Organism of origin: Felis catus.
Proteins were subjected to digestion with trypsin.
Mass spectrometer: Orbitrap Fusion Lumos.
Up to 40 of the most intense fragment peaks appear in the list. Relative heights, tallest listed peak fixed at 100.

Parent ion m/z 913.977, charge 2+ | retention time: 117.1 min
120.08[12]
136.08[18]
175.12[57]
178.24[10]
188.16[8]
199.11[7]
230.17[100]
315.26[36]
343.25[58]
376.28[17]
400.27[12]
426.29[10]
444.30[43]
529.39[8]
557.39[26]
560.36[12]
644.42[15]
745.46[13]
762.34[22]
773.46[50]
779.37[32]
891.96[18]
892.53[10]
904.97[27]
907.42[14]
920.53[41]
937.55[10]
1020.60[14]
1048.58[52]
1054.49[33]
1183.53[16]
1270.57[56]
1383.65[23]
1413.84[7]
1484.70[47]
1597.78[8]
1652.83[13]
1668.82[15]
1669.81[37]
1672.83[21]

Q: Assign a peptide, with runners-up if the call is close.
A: (+229.16)-LTISEFQPTYQDR - very strong

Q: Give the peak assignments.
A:
175.12 → y(1)+
779.37 → y(6)+
907.42 → y(7)+
1054.49 → y(8)+
1183.53 → y(9)+
1270.57 → y(10)+
1383.65 → y(11)+
1484.70 → y(12)+
343.25 → b(1)+
444.30 → b(2)+
557.39 → b(3)+
644.42 → b(4)+
773.46 → b(5)+
920.53 → b(6)+
1048.58 → b(7)+
1652.83 → b(12)+
762.34 → y(6)-NH3+
426.29 → b(2)-H2O+
315.26 → a(1)+
529.39 → a(3)+
745.46 → a(5)+
892.53 → a(6)+
1020.60 → a(7)+
904.97 → p-H2O++
199.11 → internal-PT
120.08 → immonium F
136.08 → immonium Y
230.17 → cleaved tag